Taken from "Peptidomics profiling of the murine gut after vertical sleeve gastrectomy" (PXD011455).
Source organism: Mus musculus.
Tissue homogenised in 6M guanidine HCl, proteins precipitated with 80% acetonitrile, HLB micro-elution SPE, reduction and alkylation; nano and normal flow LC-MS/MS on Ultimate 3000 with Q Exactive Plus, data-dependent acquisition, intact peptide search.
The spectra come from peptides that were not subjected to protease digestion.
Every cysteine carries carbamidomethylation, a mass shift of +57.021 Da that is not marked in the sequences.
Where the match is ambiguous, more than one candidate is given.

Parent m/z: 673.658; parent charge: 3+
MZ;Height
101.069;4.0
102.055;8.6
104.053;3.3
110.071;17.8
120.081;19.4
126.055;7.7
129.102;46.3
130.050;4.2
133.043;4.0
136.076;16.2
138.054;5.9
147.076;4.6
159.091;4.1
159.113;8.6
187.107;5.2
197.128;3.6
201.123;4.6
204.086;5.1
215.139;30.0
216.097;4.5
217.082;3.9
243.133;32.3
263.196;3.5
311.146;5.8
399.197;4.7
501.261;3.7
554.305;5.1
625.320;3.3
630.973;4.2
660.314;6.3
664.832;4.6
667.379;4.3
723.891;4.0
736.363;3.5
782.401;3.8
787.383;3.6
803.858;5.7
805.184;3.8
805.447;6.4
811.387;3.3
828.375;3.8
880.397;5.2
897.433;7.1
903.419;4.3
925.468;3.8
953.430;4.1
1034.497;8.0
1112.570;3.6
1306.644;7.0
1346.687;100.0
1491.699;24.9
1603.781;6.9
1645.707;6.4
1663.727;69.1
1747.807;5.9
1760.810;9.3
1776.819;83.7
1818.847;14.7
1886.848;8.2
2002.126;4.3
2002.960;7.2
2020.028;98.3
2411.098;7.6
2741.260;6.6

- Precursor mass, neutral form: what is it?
  2017.952 Da, which is the difference m/z − 1.00728 multiplied by 3.

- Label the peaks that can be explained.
  101.069 = Imm-Q, 102.055 = Imm-E, 110.071 = Imm-H, 215.139 = a2, 243.133 = b2, 554.305 = y4, 667.379 = y5, 782.401 = y6, 803.858 = y13++, 880.397 = y15-NH3++, 897.433 = y7, 953.430 = y16++, 1034.497 = y8, 1491.699 = y12, 1645.707 = y14-H2O, 1663.727 = y14, 1776.819 = y15

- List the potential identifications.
  LEIGDSNQQHDDIHERL (confident)

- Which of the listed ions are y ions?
  y4, y5, y6, y7, y8, y12, y13, y14, y15 and y16.

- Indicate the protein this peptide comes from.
  RIKEN cDNA 5430401F13 gene (5430401F13Rik, E9Q328), residues 38 to 54 (other genes whose proteins hold it: 1).

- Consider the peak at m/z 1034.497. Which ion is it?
  m/z: 1034.497 | Ion: y8 | Description: the last 8 residues (HDDIHERL), charge 1+

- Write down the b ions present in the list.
  b2.